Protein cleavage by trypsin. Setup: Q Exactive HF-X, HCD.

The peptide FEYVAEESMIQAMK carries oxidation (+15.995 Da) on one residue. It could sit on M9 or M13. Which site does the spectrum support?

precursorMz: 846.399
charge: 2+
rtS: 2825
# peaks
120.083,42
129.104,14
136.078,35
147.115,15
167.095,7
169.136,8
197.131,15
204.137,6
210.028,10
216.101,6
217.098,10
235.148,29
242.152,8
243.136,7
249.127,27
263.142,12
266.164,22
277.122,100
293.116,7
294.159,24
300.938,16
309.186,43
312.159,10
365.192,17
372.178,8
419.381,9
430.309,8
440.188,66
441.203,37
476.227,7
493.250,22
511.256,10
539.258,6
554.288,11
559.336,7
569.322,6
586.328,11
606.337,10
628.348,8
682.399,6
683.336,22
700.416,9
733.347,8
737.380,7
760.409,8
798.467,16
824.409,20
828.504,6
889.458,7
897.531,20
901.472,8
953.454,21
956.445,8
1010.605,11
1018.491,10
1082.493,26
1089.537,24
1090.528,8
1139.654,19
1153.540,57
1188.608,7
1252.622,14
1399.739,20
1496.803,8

The site is M13: FEYVAEESMIQAM[Oxidation]K. Looking at y3 at 365.192, y4 at 493.250 and y5 at 606.337, the match is with M13, not with M9.

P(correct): 99%
Identified fragments:
- immonium F, 120.083
- y1-H2O, 129.104
- immonium Y, 136.078
- y1, 147.115
- YV-CO internal, 235.148
- IQ internal, 242.152
- a2, 249.127
- YV internal, 263.142
- b2, 277.122
- EY internal, 293.116
- y3, 365.192
- b3, 440.188
- y4-NH3, 476.227
- y4, 493.250
- b4, 539.258
- y5, 606.337
- y6, 737.380
- y7-CH4SO, 760.409
- y7, 824.409
- y8-CH4SO, 889.458
- y8, 953.454
- y9, 1082.493
- y10-CH4SO, 1089.537
- y10, 1153.540
- y11-CH4SO, 1188.608